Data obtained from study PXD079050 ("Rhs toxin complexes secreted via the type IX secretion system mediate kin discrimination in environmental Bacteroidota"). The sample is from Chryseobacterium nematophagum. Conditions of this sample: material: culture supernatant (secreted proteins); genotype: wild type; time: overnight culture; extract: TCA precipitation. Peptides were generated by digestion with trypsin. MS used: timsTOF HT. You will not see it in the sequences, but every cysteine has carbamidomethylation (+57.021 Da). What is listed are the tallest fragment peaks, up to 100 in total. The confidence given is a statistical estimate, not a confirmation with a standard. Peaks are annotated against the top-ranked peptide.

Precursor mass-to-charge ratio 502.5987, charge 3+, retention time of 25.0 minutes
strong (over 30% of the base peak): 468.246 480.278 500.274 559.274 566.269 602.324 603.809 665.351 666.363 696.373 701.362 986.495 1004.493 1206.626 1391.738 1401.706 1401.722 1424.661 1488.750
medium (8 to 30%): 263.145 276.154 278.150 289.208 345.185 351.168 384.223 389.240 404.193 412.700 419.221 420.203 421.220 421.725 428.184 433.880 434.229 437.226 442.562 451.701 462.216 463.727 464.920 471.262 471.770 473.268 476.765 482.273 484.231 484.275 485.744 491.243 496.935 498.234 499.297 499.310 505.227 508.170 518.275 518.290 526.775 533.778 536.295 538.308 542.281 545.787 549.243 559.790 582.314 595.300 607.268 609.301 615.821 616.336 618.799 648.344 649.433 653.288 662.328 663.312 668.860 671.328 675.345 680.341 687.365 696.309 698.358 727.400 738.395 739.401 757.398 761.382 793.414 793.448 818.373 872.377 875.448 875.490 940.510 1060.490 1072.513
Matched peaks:
* 276.154 = y2
* 389.240 = y3
* 518.275 = y4
* 665.351 = y5
* 793.448 = y6
* 940.510 = y7
* 1206.626 = y9
* 603.809 = y9(2+)
* 1391.738 = y11
* 696.373 = y11(2+)
* 437.226 = b4
* 566.269 = b5
* 421.220 = b7(2+)
* 559.274 = b9(2+)
* 615.821 = b10(2+)
* 680.341 = b11(2+)
* 500.274 = y4-18
* 526.775 = y8-17(2+)
* 595.300 = y9-17(2+)
* 687.365 = y11-18(2+)
* 419.221 = b4-18
* 420.203 = b4-17
* 549.243 = b5-17
* 696.309 = b6-17
* 412.700 = b7-17(2+)
* 485.744 = b8-18(2+)
* 671.328 = b11-18(2+)
Suggested sequence: NGKHEFKFEIEK [0.99]
Calculated monoisotopic mass: 1504.7674 Da | Error: +4.5 ppm | Intensity explained: 34% | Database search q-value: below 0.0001